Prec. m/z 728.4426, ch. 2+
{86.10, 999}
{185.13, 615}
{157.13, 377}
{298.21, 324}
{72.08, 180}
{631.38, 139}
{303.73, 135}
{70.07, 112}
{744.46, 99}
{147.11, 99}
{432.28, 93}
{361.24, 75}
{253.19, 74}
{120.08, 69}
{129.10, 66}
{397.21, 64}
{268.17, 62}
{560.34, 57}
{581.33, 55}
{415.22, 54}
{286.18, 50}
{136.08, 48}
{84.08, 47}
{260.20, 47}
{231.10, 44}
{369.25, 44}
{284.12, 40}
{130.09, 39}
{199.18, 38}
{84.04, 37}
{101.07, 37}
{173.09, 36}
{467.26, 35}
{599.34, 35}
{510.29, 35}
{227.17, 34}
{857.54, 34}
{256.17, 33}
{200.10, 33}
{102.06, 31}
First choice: ALLATEILAQATLK
Reliability: 99%
Not ruled out: none close
Modified residues: none
Chemical formula: C66H118N16O20
Calculated mass: 1454.8708 Da
Precursor error: -0.1 ppm
Intensity explained: 82%
Bonds covered: 11 of 13
Species: Fructobacillus tropaeoli
Matched peaks:
| m/z | ion |
|---|---|
| 86.10 | immonium L/I |
| 185.13 | b2 |
| 157.13 | a2 |
| 298.21 | b3 |
| 631.38 | y6 |
| 744.46 | y7 |
| 147.11 | y1 |
| 432.28 | y4 |
| 361.24 | y3 |
| 129.10 | y1-H2O |
| 268.17 | int(LAT-H2O) |
| 560.34 | y5 |
| 581.33 | b6-H2O |
| 415.22 | int(LATE) |
| 286.18 | int(LAT) |
| 84.08 | immonium K-NH3 |
| 260.20 | y2 |
| 231.10 | int(TE) |
| 369.25 | b4 |
| 130.09 | y1-NH3 |
| 199.18 | int(LL-CO) |
| 84.04 | immonium E-H2O |
| 101.07 | immonium Q |
| 173.09 | int(AT) |
| 599.34 | b6 |
| 227.17 | int(LL) |
| 857.54 | y8 |
| 200.10 | int(AQ) |
| 102.06 | immonium E |

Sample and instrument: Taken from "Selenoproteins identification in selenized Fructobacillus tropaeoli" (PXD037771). organism=Fructobacillus tropaeoli. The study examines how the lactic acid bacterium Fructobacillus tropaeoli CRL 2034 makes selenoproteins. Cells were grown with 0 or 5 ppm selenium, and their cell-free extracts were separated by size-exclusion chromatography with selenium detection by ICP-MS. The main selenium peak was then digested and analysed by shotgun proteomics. Conditions of this sample: strain: CRL 2034; material: cell-free extract; medium: MRSf; time: 24 h growth; extract: size-exclusion chromatography selenium peak fraction, trypsin digest. The protease here was trypsin. Peptides were fragmented with HCD and the spectra were recorded on Q Exactive HF.